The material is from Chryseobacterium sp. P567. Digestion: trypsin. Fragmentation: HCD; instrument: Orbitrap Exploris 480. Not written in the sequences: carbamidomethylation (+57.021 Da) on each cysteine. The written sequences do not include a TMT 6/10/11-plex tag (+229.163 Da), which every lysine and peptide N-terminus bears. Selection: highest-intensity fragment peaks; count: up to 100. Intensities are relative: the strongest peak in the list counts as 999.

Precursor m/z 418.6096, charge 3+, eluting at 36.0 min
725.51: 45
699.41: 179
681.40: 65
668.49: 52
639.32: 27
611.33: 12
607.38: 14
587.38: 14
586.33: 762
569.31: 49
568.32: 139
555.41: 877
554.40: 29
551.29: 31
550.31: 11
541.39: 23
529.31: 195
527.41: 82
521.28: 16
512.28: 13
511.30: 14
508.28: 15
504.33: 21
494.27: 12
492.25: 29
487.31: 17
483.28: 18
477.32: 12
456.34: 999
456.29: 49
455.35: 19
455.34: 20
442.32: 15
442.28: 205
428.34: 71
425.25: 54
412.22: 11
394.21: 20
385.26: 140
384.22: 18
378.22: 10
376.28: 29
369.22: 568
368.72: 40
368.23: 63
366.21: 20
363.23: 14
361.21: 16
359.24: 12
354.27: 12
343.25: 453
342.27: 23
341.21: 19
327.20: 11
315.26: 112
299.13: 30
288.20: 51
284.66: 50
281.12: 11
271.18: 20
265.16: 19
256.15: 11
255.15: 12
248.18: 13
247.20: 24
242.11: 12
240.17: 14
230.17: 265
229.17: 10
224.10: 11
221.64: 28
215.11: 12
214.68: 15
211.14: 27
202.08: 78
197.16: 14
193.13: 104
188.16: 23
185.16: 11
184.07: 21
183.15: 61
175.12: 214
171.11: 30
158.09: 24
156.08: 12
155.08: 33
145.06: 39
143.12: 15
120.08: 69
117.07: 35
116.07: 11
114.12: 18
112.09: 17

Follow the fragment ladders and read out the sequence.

Precursor: m/z 418.6096; charge: 3+; neutral mass: 1252.807 Da.

The y ions, taken from the C-terminus, build up from water plus a proton (19.018):
y1 175.12: +156.10 = R
y2 288.20: +113.08 = L/I
y3 385.26: +97.06 = P
y4 442.28: +57.02 = G
y5 529.31: +87.03 = S
y6 586.33: +57.02 = G
y7 699.41: +113.08 = L/I
Last y ion to whole peptide (MH+): 554.40 = an unread stretch

b series read N-terminus first; origin at a proton (1.007):
b1 343.25: +342.24 = L/I with the terminal +229.16
b2 456.34: +113.09 = L/I
b3 555.41: +99.07 = V
b4 668.49: +113.08 = L/I
b5 725.51: +57.02 = G

This spectrum was matched to IIVLGSGPIR, which has a computed mass of 1252.807 Da. The mass differences alone cannot distinguish L from I.

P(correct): 0.99
Interpreted peaks:
  175.12 y1
  288.20 y2
  385.26 y3
  193.13 y3(2+)
  442.28 y4
  221.64 y4(2+)
  529.31 y5
  265.16 y5(2+)
  586.33 y6
  699.41 y7
  343.25 b1
  456.34 b2
  555.41 b3
  668.49 b4
  725.51 b5
  158.09 y1-NH3
  271.18 y2-NH3
  368.23 y3-NH3
  425.25 y4-NH3
  511.30 y5-H2O
  512.28 y5-NH3
  256.15 y5-H2O(2+)
  568.32 y6-H2O
  569.31 y6-NH3
  284.66 y6-H2O(2+)
  681.40 y7-H2O
  341.21 y7-H2O(2+)
  315.26 a1
  428.34 a2
  527.41 a3
  117.07 internal GS-CO
  143.12 internal LG-CO
  145.06 internal GS
  155.08 internal GP
  171.11 internal LG
  183.15 internal PI-CO
  211.14 internal PI
  224.10 internal SGP-H2O
  242.11 internal SGP
  299.13 internal GSGP
  112.09 imm. R-NH3
  230.17 cleaved tag